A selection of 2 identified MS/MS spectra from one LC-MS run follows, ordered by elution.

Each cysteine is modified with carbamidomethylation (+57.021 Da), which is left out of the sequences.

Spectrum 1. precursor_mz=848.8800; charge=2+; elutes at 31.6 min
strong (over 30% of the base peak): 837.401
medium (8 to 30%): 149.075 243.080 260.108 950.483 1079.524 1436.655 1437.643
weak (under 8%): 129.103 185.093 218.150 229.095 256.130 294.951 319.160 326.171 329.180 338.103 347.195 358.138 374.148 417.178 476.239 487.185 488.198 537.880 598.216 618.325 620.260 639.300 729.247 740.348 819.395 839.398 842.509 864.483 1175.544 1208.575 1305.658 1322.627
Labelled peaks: 837.401 (y7), 260.108 (b2), 950.483 (y8), 1079.524 (y9), 1436.655 (y12), 243.080 (b2-NH3), 620.260 (int(PTYEE)), 1322.627 (y11), 374.148 (b3), 358.138 (int(NNE)), 1208.575 (y10), 329.180 (y3-H2O), 639.300 (y5), 347.195 (y3), 740.348 (y6), 229.095 (int(NN)), 819.395 (y7-H2O), 218.150 (y2), 729.247 (b6-NH3), 476.239 (y4), 488.198 (b4), 129.103 (y1-H2O)
Proposed peptides:
#1 MQNNEELPTYEEAK isolated at M+1: 85%
#2 something unlisted: 15%
Calculated mass: 1694.7458 Da | Share of listed intensity explained: 75% | Cleavages seen: 11 of 13 | Residues the ladder does not order: M1-Q2, A13-K14

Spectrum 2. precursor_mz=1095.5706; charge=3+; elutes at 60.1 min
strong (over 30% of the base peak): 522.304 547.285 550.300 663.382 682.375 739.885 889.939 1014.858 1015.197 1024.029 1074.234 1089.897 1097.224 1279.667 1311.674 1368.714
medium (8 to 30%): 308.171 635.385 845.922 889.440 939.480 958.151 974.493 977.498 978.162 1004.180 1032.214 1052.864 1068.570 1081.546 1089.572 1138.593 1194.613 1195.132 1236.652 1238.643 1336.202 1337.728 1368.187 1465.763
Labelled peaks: 1074.234 (parent-CH4SO+++), 1024.029 (y18++), 1015.197 (y27+++ isotope), 663.382 (b6), 550.300 (b5), 739.885 (y12++), 1089.897 (parent-NH3+++), 1311.674 (y23++), 1279.667 (y23-CH4SO++), 682.375 (y11++), 547.285 (y4), 1014.858 (y27+++), 522.304 (a5), 889.939 (y15++ isotope), 1368.187 (y24++), 308.171 (int(LGH)), 635.385 (a6), 1081.546 (y19++), 1089.572 (parent-H2O+++), 1336.202 (y24-CH4SO++), 974.493 (y17++), 889.440 (y15++), 1238.643 (b11), 1337.728 (b12), 1194.613 (y21++), 845.922 (y14++)
Proposed peptides:
#1 LELGHLSM(ox)LLDVAVSPDDRFILTADRDEK: 90%
Calculated mass: 3283.6758 Da | Error: +4.3 ppm | Share of listed intensity explained: 77% | Cleavages seen: 12 of 28 | Residues the ladder does not order: L1-E2, L3-H5, S7-M8, A13-V14, P16-D17, R19-D25, R26-K29

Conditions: The specimen is from Homo sapiens. Proteins were cut into peptides with trypsin. Tandem mass spectra were obtained by HCD.